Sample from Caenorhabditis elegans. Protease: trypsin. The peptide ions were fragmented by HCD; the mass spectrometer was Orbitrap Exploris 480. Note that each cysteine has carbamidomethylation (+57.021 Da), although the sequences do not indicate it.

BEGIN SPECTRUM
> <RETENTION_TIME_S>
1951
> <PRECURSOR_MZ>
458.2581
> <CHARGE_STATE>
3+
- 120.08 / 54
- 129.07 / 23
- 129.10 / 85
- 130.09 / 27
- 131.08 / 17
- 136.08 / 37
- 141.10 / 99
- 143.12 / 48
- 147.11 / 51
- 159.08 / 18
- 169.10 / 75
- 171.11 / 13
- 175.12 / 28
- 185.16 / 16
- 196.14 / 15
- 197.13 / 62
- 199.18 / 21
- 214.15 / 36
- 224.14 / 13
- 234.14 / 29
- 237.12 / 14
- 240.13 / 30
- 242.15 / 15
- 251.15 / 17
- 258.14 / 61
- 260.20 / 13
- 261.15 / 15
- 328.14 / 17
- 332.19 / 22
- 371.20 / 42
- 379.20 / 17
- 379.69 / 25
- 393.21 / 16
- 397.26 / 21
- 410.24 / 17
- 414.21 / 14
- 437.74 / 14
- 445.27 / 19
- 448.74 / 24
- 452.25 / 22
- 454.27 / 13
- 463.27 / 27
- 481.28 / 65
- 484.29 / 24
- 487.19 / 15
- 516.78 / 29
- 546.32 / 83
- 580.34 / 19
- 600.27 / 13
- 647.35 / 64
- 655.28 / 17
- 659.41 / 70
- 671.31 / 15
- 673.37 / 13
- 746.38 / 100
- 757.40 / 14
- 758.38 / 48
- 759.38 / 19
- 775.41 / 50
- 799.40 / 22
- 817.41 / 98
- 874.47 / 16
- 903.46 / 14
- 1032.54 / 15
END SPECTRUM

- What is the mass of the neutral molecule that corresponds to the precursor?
  Neutral mass = 3 × (m/z − 1.00728) = 1371.752 Da.

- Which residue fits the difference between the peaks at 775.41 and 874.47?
  A gap of 99.06 fits valine (V), residue mass 99.07.

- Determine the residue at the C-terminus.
  K, that is, lysine.

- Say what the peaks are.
  147.11 y1, 234.14 y2, 371.20 y3, 484.29 y4, 647.35 y5, 775.41 y6, 874.47 y7, 437.74 y7 2+, 1032.54 y9, 516.78 y9 2+, 242.15 b2, 129.10 y1-H2O, 130.09 y1-NH3, 757.40 y6-H2O, 758.38 y6-NH3, 379.20 y6-H2O 2+, 379.69 y6-NH3 2+, 224.14 b2-H2O, 410.24 b4-H2O, 481.28 b5-H2O, 580.34 b6-H2O, 214.15 a2, 452.25 precursor-H2O 3+, 240.13 internal-VSA-H2O, 258.14 internal-VSA, 414.21 internal-YLH, 136.08 imm. Y

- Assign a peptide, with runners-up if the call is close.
  QIVSAVQYLHSK
Posterior probability: 0.99

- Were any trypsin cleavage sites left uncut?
  No, none.

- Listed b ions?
  b2.

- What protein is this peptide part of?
  Serine/threonine-protein kinase par-1 (par-1, Q9TW45), residues 275 to 286.